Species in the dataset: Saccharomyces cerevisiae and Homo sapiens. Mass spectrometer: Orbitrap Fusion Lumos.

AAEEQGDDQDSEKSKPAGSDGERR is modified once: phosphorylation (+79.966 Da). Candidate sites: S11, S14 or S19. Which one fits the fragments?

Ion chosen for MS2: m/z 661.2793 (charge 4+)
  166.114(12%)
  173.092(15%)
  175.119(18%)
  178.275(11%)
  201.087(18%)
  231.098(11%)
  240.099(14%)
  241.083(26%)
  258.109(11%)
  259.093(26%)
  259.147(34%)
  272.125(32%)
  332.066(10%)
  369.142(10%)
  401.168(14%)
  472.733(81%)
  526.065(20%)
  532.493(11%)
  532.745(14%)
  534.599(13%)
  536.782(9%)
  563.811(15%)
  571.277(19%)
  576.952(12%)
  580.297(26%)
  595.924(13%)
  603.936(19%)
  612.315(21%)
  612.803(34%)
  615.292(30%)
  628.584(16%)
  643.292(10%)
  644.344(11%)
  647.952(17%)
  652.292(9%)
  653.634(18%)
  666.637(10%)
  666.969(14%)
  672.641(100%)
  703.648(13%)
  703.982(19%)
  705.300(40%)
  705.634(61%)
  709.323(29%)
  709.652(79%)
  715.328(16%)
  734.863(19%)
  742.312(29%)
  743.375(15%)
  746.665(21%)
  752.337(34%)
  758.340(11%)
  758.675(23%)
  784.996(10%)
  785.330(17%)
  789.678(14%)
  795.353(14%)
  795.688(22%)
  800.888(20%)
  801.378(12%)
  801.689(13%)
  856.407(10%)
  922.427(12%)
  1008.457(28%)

The residue carrying it is S11: AAEEQGDDQDS[Phospho]EKSKPAGSDGERR. Supporting ion data: y(11)++ at 580.297 and y(12)++ at 644.344. Fit: S11, not S14. The modification must be on S11, not on S19, to fit y(9)++ at 472.733, y(11)++ at 580.297 and y(12)++ at 644.344.

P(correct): 95%
Peak annotations: 472.733 y(9)++, 705.634 y(19)+++ iso1, 705.300 y(19)+++, 259.147 y(4)++, 272.125 b(3), 615.292 y(5)-NH3, 1008.457 y(19)-H3PO4++, 580.297 y(11)++, 800.888 y(15)-H3PO4++, 175.119 y(1), 647.952 y(17)+++, 743.375 y(14)-H3PO4++, 401.168 b(4), 922.427 y(17)-H3PO4++, 166.114 y(2)++, 801.378 y(15)-H3PO4++ iso1, 644.344 y(12)++, 536.782 y(10)++